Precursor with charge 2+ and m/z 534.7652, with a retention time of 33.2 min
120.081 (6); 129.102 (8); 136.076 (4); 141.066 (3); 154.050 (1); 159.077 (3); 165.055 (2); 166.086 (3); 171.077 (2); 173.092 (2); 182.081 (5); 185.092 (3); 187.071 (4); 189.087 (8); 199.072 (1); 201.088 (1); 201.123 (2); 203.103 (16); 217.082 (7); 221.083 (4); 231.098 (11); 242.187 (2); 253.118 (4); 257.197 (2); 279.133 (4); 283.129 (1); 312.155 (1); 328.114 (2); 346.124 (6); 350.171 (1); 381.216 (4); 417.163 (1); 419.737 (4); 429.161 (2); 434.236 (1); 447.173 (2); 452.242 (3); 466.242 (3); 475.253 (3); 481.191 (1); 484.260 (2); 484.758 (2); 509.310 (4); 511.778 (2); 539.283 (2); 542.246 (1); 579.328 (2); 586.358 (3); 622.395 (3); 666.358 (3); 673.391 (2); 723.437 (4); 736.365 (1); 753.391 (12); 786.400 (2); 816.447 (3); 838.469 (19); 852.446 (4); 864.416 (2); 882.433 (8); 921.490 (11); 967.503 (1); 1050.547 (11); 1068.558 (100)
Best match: SEEAIKQTY, probability 0.90
PTMs: none
Molecular formula: C46H73N11O18
Calculated monoisotopic mass: 1067.5135 Da
Mass error: +2.2 ppm
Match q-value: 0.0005
From protein: Low-density lipoprotein receptor-related protein 5 (LRP5, O75197)
Position in protein: 83-91
Precursor neutral mass: 1067.516 Da
Order not fixed by the main ion series: S1-E2, K6-Q7
Annotation: 182.08 = y1+ | 283.13 = y2+ | 539.28 = y4+ | 852.45 = y7+ | 217.08 = b2+ | 346.12 = b3+ | 417.16 = b4+ | 786.40 = b7+ | 199.07 = b2-H2O+ | 328.11 = b3-H2O+ | 189.09 = a2+ | 136.08 = imm(Y)
Probable co-eluting peptide: TEDTIKKSF, charge 2, m/z 534.78; its peaks: 166.09 = y1+ | 231.10 = b2+ | 253.12 = y2+ | 381.22 = y3+ | 447.17 = b4+ | 509.31 = y4+ | 622.40 = y5+ | 723.44 = y6+ | 816.45 = b7+ | 838.47 = y7+ | 967.50 = y8+

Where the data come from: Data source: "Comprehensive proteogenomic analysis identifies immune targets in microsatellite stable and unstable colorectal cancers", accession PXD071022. Biological source: Homo sapiens. Experimental condition: material: primary tumor tissue (large intestine); clinical group: colorectal adenocarcinoma; extract: HLA class I peptides (W6/32 immunoprecipitation). Sample preparation did not include digestion with a protease. The experiment used Orbitrap Ascend as its mass spectrometer.